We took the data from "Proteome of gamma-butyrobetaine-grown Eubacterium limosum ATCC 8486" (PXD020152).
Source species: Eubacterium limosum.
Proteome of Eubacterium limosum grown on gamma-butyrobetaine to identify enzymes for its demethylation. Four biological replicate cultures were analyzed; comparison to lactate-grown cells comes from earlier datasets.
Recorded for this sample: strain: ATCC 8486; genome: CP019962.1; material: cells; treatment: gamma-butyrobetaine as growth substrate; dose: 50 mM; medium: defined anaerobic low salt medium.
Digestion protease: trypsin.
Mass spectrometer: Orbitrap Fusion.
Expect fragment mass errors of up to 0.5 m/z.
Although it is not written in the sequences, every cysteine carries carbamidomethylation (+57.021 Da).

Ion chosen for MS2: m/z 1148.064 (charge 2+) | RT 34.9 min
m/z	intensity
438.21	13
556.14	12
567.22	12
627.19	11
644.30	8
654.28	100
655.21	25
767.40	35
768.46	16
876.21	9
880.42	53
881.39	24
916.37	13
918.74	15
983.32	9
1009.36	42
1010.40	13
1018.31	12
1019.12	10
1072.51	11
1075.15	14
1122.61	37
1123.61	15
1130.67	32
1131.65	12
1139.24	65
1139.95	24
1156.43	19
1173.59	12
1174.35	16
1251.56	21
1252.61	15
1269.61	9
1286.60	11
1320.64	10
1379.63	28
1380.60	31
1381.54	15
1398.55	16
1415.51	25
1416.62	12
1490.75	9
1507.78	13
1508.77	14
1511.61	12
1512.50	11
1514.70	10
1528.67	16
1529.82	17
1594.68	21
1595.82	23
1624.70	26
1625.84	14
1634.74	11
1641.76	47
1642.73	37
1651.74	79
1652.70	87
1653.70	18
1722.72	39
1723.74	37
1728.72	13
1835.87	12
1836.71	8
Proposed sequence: QMAELAGSQQELELLSEQYK
Confidence: near certain, 99%
Modified residues: none | Elemental formula: C98H159N25O36S | Monoisotopic mass: 2294.1100 Da | Backbone bonds with an ion: 14 of 19 | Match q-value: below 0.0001
Fragment assignments: {"438.21": "y3", "556.14": "b5-NH3", "567.22": "y4", "627.19": "b6-NH3", "644.30": "b6", "654.28": "y5", "655.21": "y5 iso1", "767.40": "y6", "768.46": "y6 iso1", "880.42": "y7", "881.39": "y7 iso1", "916.37": "b9", "1009.36": "y8", "1010.40": "y8 iso1", "1122.61": "y9", "1123.61": "y9 iso1", "1139.24": "parent-H2O++", "1156.43": "b11-NH3", "1173.59": "b11", "1251.56": "y10", "1252.61": "y10 iso1", "1269.61": "b12-NH3", "1286.60": "b12", "1379.63": "y11", "1398.55": "b13-NH3", "1415.51": "b13", "1416.62": "b13 iso1", "1507.78": "y12", "1508.77": "y12 iso1", "1511.61": "b14-NH3", "1512.50": "b14-NH3 iso1", "1528.67": "b14", "1529.82": "b14 iso1", "1594.68": "y13", "1595.82": "y13 iso1", "1624.70": "b15-NH3", "1625.84": "b15-NH3 iso1", "1634.74": "y14-NH3", "1641.76": "b15", "1642.73": "b15 iso1", "1651.74": "y14", "1652.70": "y14 iso1", "1722.72": "y15", "1723.74": "y15 iso1", "1728.72": "b16", "1835.87": "y16", "1836.71": "y16 iso1"}